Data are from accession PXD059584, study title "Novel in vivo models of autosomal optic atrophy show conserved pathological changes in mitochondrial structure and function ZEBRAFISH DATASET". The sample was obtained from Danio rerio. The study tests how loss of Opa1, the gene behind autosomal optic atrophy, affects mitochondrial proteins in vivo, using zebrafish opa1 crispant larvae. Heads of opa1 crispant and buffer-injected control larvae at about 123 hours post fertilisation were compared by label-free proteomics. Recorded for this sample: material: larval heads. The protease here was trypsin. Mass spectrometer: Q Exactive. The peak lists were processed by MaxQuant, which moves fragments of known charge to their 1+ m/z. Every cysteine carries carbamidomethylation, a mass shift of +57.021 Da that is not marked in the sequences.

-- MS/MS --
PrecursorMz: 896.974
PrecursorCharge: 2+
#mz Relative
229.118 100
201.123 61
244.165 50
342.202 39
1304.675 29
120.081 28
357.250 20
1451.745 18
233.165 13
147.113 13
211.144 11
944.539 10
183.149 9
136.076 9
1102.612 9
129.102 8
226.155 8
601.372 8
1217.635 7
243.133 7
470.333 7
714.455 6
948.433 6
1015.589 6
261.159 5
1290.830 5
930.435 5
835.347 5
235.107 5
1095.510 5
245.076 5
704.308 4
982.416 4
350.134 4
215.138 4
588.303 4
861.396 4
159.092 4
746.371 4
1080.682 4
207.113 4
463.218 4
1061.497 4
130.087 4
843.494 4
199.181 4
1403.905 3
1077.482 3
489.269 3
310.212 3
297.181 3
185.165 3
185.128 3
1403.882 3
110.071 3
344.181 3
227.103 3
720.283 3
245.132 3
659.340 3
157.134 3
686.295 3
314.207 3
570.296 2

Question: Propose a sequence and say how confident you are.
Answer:
#1 DLIFSDSATELMLLPK [firm]

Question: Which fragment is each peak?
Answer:
120.081 → imm. F
129.102 → y1-H2O
130.087 → y1-NH3
147.113 → y1
183.149 → int LP-CO
201.123 → a2
207.113 → int FS-CO
211.144 → int LP
215.138 → int EL-CO
226.155 → y2-H2O
229.118 → b2
233.165 → int IF-CO
235.107 → int FS
243.133 → int EL
244.165 → y2
245.132 → int LM
261.159 → int IF
314.207 → a3
342.202 → b3
344.181 → int TEL
350.134 → int FSD
357.250 → y3
463.218 → int IFSD
470.333 → y4
489.269 → b4
601.372 → y5
714.455 → y6
843.494 → y7
944.539 → y8
1015.589 → y9
1102.612 → y10
1217.635 → y11
1304.675 → y12
1451.745 → y13

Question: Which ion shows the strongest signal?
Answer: The peak at m/z 229.118 is the ion b2, which here means the first 2 residues (DL), charge 1+.